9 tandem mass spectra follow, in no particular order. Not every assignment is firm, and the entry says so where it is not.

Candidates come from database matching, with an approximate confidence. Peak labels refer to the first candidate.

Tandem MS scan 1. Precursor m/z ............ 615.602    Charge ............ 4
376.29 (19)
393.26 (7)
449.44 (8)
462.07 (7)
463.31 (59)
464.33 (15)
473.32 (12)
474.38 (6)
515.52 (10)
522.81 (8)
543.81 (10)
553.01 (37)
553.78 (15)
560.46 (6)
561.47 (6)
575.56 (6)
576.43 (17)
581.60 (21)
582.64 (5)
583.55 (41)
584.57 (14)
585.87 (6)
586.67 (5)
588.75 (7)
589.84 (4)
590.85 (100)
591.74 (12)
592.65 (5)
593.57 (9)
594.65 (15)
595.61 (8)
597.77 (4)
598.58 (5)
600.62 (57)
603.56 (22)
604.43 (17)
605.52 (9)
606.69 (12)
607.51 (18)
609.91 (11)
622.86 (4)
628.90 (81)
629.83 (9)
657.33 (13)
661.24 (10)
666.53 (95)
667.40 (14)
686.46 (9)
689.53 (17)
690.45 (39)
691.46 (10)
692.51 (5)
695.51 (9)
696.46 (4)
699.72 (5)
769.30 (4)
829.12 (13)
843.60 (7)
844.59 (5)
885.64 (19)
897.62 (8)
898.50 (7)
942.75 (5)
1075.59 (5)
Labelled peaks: 376.29 is y1; 463.31 is y2; 576.43 is y3; 690.45 is y4; 603.56 is y8^2; 897.62 is b6; 449.44 is b6^2; 515.52 is b9^3; 829.12 is b10^2; 553.01 is b10^3; 885.64 is b11^2; 590.85 is b11^3; 942.75 is b12^2; 628.90 is b12^3; 666.53 is b13^3; 695.51 is b14^3; 464.33 is y2+i; 691.46 is y4+i
Sequence: [TMT6plex]-VSTEHNK[TMT6plex]EC[Carbamidomethyl]LINISK[TMT6plex]
P(correct): 90%
Modified residues: a TMT 6/10/11-plex tag on the N-terminus, a TMT 6/10/11-plex tag on K7, carbamidomethylation on C9 and a TMT 6/10/11-plex tag on K15; Chemical formula: C98[13C]12H186N25[15N]3O32S; Calculated mass: 2458.3822 Da; Intensity explained: 54%; Cleavages seen: 8 of 14

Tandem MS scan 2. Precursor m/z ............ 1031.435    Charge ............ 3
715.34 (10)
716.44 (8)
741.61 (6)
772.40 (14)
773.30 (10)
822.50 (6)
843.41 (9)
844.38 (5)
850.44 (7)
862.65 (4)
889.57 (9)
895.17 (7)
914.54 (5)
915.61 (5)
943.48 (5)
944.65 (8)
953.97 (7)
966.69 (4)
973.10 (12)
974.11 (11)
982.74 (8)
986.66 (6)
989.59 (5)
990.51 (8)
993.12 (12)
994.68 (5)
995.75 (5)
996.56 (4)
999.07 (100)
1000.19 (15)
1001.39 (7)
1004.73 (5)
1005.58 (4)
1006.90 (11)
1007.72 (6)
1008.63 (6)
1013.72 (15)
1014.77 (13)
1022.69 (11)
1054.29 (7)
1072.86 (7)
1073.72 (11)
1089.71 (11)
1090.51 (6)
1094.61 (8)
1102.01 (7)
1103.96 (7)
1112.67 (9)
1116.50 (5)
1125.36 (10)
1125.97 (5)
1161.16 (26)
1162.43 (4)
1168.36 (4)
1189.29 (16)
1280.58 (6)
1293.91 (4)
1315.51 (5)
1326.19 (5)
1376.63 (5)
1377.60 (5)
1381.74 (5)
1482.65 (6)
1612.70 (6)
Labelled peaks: -
Sequence: unidentified

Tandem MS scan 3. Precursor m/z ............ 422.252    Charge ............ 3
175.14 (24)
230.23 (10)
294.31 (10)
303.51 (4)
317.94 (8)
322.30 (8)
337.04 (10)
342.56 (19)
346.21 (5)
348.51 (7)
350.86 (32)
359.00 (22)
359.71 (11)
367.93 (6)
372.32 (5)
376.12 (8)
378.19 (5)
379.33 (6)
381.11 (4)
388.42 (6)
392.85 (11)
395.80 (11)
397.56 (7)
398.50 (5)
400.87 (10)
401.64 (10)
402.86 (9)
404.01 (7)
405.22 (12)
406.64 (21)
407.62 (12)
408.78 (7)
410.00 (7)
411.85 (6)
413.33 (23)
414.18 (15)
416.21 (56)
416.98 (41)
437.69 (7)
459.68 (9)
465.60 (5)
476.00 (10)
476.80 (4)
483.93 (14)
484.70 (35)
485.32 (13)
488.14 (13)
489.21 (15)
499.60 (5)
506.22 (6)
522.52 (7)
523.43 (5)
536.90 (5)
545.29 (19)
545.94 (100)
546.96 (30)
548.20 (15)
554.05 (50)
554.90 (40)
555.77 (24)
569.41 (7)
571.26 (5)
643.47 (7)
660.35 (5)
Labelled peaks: -
Sequence: unassigned

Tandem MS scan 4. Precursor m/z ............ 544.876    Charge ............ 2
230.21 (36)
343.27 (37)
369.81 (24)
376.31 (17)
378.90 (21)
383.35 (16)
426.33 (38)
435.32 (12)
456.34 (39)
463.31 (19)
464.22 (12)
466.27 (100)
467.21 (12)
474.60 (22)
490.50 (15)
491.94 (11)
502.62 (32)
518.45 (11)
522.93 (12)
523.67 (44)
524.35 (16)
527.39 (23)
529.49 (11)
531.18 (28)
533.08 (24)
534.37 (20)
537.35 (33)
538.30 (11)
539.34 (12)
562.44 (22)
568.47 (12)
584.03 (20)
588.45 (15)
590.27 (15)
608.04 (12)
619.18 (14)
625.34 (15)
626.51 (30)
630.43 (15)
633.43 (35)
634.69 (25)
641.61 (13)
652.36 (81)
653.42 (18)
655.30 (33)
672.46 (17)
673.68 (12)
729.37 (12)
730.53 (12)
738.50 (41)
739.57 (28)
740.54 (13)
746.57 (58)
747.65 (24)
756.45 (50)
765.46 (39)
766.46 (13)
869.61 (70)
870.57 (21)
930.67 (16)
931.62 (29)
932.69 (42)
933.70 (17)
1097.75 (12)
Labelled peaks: -
Sequence: no confident match

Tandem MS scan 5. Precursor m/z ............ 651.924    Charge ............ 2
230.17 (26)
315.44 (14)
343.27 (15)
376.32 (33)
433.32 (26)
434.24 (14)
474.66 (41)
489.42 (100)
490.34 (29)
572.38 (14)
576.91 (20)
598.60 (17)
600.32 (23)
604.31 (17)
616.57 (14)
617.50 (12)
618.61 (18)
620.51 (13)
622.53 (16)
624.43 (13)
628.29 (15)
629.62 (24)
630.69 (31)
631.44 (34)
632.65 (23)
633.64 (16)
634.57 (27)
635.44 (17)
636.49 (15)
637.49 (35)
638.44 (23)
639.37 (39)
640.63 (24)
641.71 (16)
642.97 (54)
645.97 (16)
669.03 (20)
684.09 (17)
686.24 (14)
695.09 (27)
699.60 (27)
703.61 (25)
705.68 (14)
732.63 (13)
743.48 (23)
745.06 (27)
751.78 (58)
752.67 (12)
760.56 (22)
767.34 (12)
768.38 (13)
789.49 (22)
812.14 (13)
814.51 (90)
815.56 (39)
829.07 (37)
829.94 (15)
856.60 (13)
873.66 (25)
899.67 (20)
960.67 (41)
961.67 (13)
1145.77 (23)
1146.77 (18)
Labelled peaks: 376.32 is y1; 489.42 is y2; 604.31 is y3; 703.61 is y4; 873.66 is y6; 960.67 is y7; 343.27 is b1; 600.32 is b4; 699.60 is b5; 814.51 is b6; 856.60 is y6-NH3; 899.67 is a7; 642.97 is p-H2O^2; 490.34 is y2+i; 815.56 is b6+i; 961.67 is y7+i
Sequence: [TMT6plex]-LSGIVDIK[TMT6plex]
P(correct): 80%

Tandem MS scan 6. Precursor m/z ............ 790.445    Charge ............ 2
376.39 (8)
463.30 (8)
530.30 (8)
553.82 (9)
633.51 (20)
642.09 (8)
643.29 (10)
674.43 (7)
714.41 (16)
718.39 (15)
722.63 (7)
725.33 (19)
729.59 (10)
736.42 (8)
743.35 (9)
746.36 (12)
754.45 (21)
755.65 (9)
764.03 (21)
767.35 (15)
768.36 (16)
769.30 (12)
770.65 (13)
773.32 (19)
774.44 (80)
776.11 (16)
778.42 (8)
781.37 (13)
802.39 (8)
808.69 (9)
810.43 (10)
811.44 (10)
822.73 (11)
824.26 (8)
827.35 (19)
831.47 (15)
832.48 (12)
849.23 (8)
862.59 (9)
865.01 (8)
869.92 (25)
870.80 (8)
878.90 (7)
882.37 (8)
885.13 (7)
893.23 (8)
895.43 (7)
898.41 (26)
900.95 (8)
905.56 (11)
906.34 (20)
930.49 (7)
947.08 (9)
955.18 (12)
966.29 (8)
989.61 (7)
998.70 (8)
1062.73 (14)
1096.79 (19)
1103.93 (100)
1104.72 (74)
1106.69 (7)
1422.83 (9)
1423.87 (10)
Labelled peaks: 862.59 is y7; 1062.73 is y9; 718.39 is b4; 831.47 is b5; 930.49 is b6; 781.37 is p-H2O^2
Sequence: [TMT6plex]-C[Carbamidomethyl]QTVIVQSFLR
P(correct): 45%

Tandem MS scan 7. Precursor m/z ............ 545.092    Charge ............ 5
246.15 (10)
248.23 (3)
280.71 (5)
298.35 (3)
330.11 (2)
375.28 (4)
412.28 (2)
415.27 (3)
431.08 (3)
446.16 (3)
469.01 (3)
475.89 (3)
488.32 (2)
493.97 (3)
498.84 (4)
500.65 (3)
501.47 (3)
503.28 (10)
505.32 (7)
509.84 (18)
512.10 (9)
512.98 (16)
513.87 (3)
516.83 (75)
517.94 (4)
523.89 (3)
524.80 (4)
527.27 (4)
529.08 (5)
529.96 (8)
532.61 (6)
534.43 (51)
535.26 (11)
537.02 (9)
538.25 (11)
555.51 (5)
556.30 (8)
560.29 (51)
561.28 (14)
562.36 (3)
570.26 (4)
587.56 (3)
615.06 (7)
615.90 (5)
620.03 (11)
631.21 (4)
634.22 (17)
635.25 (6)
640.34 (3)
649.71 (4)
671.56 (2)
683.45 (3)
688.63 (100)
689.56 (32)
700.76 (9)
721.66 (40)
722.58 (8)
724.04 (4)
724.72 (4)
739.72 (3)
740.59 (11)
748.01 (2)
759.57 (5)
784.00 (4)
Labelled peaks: -
Sequence: no confident match

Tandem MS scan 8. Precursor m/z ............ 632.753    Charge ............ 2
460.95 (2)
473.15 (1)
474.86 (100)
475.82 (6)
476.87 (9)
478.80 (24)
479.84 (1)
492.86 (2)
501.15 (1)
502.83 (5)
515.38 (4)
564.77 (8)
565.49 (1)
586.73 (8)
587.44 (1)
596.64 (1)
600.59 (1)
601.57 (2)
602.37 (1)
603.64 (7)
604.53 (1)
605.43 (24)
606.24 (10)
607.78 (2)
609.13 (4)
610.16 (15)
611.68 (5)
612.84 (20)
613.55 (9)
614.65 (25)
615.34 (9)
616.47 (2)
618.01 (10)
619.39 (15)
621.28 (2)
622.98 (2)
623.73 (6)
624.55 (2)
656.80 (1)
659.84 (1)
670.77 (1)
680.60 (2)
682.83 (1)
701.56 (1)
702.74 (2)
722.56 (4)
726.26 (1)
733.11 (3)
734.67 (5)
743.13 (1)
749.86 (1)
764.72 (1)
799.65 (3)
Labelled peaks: -
Sequence: no confident match

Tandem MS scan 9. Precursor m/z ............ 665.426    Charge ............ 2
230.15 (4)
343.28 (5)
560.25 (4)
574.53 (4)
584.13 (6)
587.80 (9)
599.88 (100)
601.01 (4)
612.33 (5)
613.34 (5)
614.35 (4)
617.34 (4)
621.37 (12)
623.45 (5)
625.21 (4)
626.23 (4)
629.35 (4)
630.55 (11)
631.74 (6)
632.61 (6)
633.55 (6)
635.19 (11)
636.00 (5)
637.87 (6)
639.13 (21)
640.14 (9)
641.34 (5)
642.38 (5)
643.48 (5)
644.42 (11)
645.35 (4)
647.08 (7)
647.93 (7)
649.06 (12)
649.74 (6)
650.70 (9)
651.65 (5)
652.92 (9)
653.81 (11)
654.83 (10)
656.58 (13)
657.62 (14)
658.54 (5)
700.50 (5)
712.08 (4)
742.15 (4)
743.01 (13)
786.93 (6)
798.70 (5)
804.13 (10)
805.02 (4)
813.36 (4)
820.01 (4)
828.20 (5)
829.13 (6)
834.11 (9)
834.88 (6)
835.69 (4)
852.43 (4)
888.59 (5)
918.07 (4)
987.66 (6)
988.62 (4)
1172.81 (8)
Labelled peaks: 700.50 is y4; 888.59 is y6; 987.66 is y7; 343.28 is b1; 630.55 is b4; 612.33 is b4-H2O; 656.58 is p-H2O^2; 631.74 is b4+i; 988.62 is y7+i
Sequence: [TMT6plex]-LVGMPAK[TMT6plex]R
P(correct): 50%

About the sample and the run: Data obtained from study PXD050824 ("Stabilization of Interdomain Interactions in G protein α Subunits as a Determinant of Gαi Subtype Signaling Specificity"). Sample origin: Homo sapiens. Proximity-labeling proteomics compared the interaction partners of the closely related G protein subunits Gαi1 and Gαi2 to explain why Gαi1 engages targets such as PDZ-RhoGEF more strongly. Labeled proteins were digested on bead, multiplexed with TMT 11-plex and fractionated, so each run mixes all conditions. The sample was digested using trypsin. Fragment spectra were generated by CID and measured on Orbitrap Fusion. Fragment masses are of low resolution, good to about 0.5 m/z.